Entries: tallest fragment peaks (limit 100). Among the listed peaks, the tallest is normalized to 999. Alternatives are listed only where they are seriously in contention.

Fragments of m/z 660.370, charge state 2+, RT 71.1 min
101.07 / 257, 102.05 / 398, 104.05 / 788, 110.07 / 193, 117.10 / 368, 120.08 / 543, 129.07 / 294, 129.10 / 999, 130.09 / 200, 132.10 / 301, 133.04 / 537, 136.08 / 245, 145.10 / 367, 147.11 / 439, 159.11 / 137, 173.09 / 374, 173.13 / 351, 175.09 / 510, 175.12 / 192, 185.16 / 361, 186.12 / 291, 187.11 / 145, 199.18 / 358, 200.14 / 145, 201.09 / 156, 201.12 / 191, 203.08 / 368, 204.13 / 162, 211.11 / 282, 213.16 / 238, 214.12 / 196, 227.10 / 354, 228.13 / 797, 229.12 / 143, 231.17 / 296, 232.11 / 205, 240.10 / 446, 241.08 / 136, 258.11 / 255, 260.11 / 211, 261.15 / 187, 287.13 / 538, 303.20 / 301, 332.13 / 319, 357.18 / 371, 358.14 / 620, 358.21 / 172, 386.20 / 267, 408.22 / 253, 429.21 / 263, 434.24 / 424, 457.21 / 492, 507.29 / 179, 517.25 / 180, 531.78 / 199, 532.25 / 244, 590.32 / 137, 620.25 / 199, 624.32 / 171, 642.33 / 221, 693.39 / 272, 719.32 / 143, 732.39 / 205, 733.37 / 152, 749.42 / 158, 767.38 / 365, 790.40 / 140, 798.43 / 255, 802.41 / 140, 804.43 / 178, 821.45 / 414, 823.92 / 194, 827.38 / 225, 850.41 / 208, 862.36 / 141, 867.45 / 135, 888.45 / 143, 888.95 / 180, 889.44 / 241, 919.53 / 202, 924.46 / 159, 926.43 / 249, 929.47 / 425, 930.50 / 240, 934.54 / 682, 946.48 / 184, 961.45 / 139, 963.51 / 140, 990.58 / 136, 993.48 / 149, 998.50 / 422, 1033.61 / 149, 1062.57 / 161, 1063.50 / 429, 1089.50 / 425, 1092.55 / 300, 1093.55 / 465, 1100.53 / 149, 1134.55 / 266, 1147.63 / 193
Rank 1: TANVIQSVVFNK
Confidence: 99%
Modified residues: none
Monoisotopic mass: 1318.7245 Da
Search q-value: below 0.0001
Observed mass: 1318.725 Da
Peak labels:
m/z 101.07: imm Q
m/z 120.08: imm F
m/z 129.10: y1-H2O
m/z 130.09: y1-NH3
m/z 145.10: a2
m/z 147.11: y1
m/z 173.09: b2
m/z 261.15: y2
m/z 287.13: b3
m/z 358.21: a4
m/z 386.20: b4
m/z 408.22: y3
m/z 507.29: y4
m/z 693.39: y6
m/z 804.43: y7-NH3
m/z 821.45: y7
m/z 934.54: y8
m/z 1033.61: y9
Likely also present: VQELKEAMC(+57.02)VI [z=2] - y1 132.10, b2 228.13, y2 231.17, b3 357.18, b7 798.43, y7 850.41, b8 929.47, b9 1089.50, y9 1092.55

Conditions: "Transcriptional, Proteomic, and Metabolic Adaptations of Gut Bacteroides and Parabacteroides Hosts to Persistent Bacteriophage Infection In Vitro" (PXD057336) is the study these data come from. enzyme=trypsin. Measured on Orbitrap Exploris 480 (HCD).